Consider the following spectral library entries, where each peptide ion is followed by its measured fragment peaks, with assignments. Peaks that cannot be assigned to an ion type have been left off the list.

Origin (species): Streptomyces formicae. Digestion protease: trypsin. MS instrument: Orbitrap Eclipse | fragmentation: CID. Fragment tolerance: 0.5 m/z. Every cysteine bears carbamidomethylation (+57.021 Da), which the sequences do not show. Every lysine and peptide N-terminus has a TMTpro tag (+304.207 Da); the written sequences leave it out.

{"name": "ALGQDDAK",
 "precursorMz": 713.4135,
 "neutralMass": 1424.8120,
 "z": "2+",
 "ions": [[348.33,4,"a1"],[376.21,45,"b1"],[451.30,24,"y1"],[489.30,31,"b2"],[522.37,95,"y2"],[523.40,8,"y2 isotope"],[546.34,10,"b3"],[637.37,37,"y3"],[674.43,10,"b4"],[704.32,47,"p-H2O^2+"],[752.45,17,"y4"],[789.41,45,"b5"],[880.42,7,"y5"],[904.43,100,"b6"],[905.45,14,"b6 isotope"],[937.49,47,"y6"],[938.48,6,"y6 isotope"],[975.50,21,"b7"],[976.48,5,"b7 isotope"],[1050.62,49,"y7"],[1051.43,5,"y7 isotope"]]}
Probability: 0.99

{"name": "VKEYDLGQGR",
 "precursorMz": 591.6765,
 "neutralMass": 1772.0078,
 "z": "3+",
 "ions": [[404.23,6,"b1"],[483.34,15,"b3^2+"],[530.29,71,"y5"],[531.30,14,"y5 isotope"],[585.99,9,"p-H2O^3+"],[622.35,100,"b5^2+"],[685.35,9,"y9^2+"],[707.44,4,"b7^2+"],[771.39,13,"b8^2+"],[799.86,11,"b9^2+"],[808.44,56,"y7"]]}
Probability: 0.99

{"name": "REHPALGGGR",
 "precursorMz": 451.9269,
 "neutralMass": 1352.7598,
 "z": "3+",
 "ions": [[314.17,42,"y7^2+"],[346.13,22,"y4"],[356.19,10,"b7^3+"],[364.20,43,"b3^2+"],[446.20,100,"p-H2O^3+"],[459.23,28,"y5"],[505.00,27,"b6^2+"],[530.32,17,"y6"],[561.84,14,"b8^2+"],[590.37,46,"b2 or b9^2+"],[627.44,49,"y7"],[628.37,16,"y7 isotope"],[710.44,19,"b3-NH3"],[727.45,22,"b3"],[764.44,17,"y8"]]}
Probability: 0.99

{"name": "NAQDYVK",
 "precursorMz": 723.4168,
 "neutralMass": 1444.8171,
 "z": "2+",
 "ions": [[419.25,24,"b1"],[451.31,77,"y1"],[490.26,19,"b2"],[550.40,23,"y2"],[618.32,25,"b3"],[713.50,100,"y3"],[714.86,64,"p-H2O^2+"],[733.36,86,"b4"],[734.40,12,"b4 isotope"],[828.50,25,"y4"],[896.38,28,"b5"],[956.47,19,"y5"],[995.49,82,"b6"],[996.49,8,"b6 isotope"],[1027.54,26,"y6"]]}
Probability: 0.99

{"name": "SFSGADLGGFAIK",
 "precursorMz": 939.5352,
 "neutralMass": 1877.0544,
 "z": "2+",
 "ions": [[451.33,61,"y1"],[564.44,28,"y2"],[626.40,10,"b3"],[635.52,28,"y3"],[754.40,15,"b5"],[782.55,13,"y4"],[839.49,19,"y5"],[869.48,100,"b6"],[870.44,15,"b6 isotope"],[879.51,12,"y6-NH3"],[896.59,62,"y6"],[897.57,13,"y6 isotope"],[930.57,14,"p-H2O^2+"],[982.57,34,"b7"],[1009.64,75,"y7"],[1010.59,18,"y7 isotope"],[1039.57,19,"b8"],[1096.55,22,"b9"],[1124.63,22,"y8"],[1243.58,35,"b10"],[1252.69,20,"y10"],[1314.65,55,"b11"],[1315.59,11,"b11 isotope"],[1339.73,22,"y11"],[1427.76,76,"b12"],[1428.73,19,"b12 isotope"],[1486.80,15,"y12"]]}
Probability: 0.99

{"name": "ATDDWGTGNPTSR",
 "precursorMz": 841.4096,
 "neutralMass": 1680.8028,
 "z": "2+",
 "ions": [[376.20,9,"b1"],[443.26,6,"y4-NH3"],[460.23,7,"y4"],[592.33,27,"b3"],[631.38,4,"y6"],[707.34,77,"b4"],[708.38,6,"b4 isotope"],[732.44,4,"y7"],[789.47,6,"y8"],[832.46,20,"p-H2O^2+"],[893.32,3,"b5"],[950.41,7,"b6"],[957.41,3,"y9-H2O"],[975.48,100,"y9"],[976.37,15,"y9 isotope"],[1051.44,4,"b7"],[1072.46,3,"y10-H2O"],[1090.48,49,"y10"],[1187.46,3,"y11-H2O"],[1194.54,2,"a9"],[1222.54,24,"b9"],[1223.52,6,"b9 isotope"],[1306.58,24,"y12"],[1307.57,3,"y12 isotope"],[1420.73,3,"b11"],[1507.56,6,"b12"]]}
Probability: 0.99